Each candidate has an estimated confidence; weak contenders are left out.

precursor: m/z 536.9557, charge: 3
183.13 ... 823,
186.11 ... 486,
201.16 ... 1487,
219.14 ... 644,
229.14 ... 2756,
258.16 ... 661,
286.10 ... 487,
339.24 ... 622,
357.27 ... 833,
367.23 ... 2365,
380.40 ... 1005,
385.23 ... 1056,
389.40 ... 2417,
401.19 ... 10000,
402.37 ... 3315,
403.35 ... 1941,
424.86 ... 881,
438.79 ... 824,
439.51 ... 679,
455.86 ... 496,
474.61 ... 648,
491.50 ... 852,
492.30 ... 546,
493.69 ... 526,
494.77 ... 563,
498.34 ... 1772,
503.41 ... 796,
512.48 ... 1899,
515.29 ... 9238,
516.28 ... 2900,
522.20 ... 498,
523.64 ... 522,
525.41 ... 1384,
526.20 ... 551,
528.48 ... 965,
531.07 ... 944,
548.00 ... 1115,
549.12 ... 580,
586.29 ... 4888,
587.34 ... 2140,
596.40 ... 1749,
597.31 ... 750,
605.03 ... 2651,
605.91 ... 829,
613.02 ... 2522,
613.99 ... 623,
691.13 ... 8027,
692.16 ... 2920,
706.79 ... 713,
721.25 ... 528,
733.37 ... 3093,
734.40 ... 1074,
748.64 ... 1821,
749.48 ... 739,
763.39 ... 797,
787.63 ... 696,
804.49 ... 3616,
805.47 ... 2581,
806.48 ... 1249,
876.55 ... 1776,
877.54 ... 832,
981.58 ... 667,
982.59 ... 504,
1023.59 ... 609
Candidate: LDGVVHAIAFANPER
Estimated confidence: very high, 99%
Competing matches: n/a
Mods: none
Elemental formula: C72H113N21O21
Theoretical neutral mass: 1607.8420 Da
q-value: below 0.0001
Residues the ladder does not order: V5-H6, A7-I8, P13-R15
Labelled peaks: 201.16 a(2)+ or y(3)++, 229.14 b(2)+, 286.10 b(3)+, 357.27 a(4)+, 367.23 b(4)-H2O+ or y(6)++, 385.23 b(4)+, 401.19 y(3)+, 402.37 y(3)+ 13C, 438.79 b(9)++, 494.77 y(9)++, 498.34 y(4)-NH3+, 503.41 b(10)-H2O++, 512.48 b(10)++, 515.29 y(4)+, 516.28 y(4)+ 13C, 531.07 precursor-H2O+++, 548.00 b(11)++, 586.29 y(5)+, 587.34 y(5)+ 13C, 605.03 b(12)++, 613.02 y(11)++, 691.13 y(13)++, 733.37 y(6)+, 734.40 y(6)+ 13C, 748.64 y(14)++, 804.49 y(7)+, 876.55 b(9)+, 877.54 b(9)+ 13C, 1023.59 b(10)+

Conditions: Derived from Cutibacterium granulosum DSM 20700. The protease used was trypsin. Mass spectrometer Orbitrap Fusion Lumos, fragmentation CID. Fragment masses are of low resolution, good to about 0.5 m/z.